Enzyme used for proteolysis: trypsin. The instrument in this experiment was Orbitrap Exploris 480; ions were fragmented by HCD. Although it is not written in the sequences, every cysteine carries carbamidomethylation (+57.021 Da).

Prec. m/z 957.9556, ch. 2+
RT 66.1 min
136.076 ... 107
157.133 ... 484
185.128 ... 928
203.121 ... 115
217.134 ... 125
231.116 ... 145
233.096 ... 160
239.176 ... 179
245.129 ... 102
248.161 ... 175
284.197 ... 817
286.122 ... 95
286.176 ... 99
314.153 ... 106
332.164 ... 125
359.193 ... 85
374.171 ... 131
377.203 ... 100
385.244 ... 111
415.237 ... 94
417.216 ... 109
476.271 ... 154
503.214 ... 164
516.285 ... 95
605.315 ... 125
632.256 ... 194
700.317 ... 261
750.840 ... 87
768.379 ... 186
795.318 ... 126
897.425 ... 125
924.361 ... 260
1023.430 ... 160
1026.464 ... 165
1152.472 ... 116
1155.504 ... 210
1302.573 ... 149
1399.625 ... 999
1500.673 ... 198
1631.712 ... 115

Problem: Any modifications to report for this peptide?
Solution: No, none.

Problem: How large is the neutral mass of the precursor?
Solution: With 1.00728 as the proton mass, (m/z − 1.00728) × 2 = 1913.897 Da.

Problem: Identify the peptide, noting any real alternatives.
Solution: ALVMTPFEEEYEVETK
Estimated confidence: firm
Next best: none in contention

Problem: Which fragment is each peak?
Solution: [(136.076, "immonium Y"), (157.133, "a2"), (185.128, "b2"), (203.121, "internal VM-28"), (217.134, "internal PF-28"), (231.116, "internal VM"), (233.096, "internal MT"), (245.129, "internal PF"), (248.161, "y2"), (284.197, "b3"), (314.153, "internal VMT-18"), (332.164, "internal VMT"), (359.193, "y3-18"), (374.171, "internal PFE"), (377.203, "y3"), (415.237, "b4"), (476.271, "y4"), (503.214, "internal PFEE"), (516.285, "b5"), (605.315, "y5"), (632.256, "internal PFEEE"), (700.317, "y11(2+)"), (750.840, "y12(2+)"), (768.379, "y6"), (795.318, "internal PFEEEY"), (897.425, "y7"), (1026.464, "y8"), (1155.504, "y9"), (1302.573, "y10"), (1399.625, "y11"), (1500.673, "y12"), (1631.712, "y13")]

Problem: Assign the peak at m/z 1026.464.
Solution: The peak at m/z 1026.464 is the ion y8, which here means the last 8 residues (EEYEVETK), charge 1+.

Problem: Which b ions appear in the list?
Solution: b2, b3, b4 and b5.